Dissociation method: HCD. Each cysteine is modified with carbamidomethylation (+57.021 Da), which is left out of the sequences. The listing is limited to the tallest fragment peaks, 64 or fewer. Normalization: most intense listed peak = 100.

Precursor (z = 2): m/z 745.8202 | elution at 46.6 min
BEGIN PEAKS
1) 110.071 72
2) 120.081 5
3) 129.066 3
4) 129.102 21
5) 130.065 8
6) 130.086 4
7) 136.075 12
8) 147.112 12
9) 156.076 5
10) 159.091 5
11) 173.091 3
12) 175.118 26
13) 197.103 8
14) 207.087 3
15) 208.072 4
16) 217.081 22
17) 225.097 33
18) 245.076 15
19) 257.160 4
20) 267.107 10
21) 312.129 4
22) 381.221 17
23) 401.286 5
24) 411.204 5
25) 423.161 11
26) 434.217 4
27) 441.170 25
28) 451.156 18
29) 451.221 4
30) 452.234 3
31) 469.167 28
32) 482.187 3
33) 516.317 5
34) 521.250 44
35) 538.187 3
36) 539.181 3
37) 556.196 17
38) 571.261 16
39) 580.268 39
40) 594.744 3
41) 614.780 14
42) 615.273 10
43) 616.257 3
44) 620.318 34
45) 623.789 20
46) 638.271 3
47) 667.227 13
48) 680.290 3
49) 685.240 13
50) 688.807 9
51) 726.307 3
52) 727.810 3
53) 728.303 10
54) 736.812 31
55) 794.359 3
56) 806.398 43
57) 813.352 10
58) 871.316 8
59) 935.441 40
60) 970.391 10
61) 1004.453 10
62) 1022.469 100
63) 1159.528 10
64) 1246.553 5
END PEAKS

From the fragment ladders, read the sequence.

The precursor's neutral mass is 1489.626 Da, given m/z 745.8202 and charge 2+.

Series: y; read from: C-terminus; start: water plus a proton (19.018):
y1 175.118: +156.100 = R
y3 434.217: +259.099 = a gap that could be C(+57.02) + V, or M + Q
y4 521.250: +87.033 = S
y5 620.318: +99.068 = V
y6 806.398: +186.080 = W
y7 935.441: +129.043 = E
y8 1022.469: +87.028 = S
y9 1159.528: +137.059 = H
y10 1246.553: +87.025 = S
What is left from the last y ion to MH+: 244.08 = a gap that could be D + E, or M(+15.99) + P

b-ion series, N-terminus onward, starting at 1.007 (a proton):
b2 245.076: +244.069 = a gap that could be D + E, or M(+15.99) + P
b4 469.167: +224.091 = a gap that could be H + S
b5 556.196: +87.029 = S
b6 685.240: +129.044 = E
b7 871.316: +186.076 = W
b8 970.391: +99.075 = V

What the steps support is <gap 244.069>SHSEWVS<gap 259.099>R; they leave the rest open.

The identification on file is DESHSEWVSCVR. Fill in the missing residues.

244.069: DE, 244.070 by calculation
259.099: C(+57.02)V, 259.099 by calculation
The peptide's calculated mass is 1489.626 Da.

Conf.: 99%
Peak assignments: y1 = 175.118, y3 = 434.217, y4 = 521.250, y5 = 620.318, y6 = 806.398, y7 = 935.441, y8 = 1022.469, y9 = 1159.528, y9++ = 580.268, y10 = 1246.553, y10++ = 623.789, b2 = 245.076, b4 = 469.167, b5 = 556.196, b6 = 685.240, b7 = 871.316, b8 = 970.391, y2-NH3 = 257.160, y8-H2O = 1004.453, y9-H2O++ = 571.261, y10-H2O++ = 614.780, y10-NH3++ = 615.273, b4-H2O = 451.156, b5-H2O = 538.187, b6-H2O = 667.227, a2 = 217.081, a4 = 441.170, parent-H2O++ = 736.812, int. SH-CO = 197.103, int. SH-H2O = 207.087, int. SH = 225.097, int. SHS = 312.129, immonium H = 110.071, immonium W = 159.091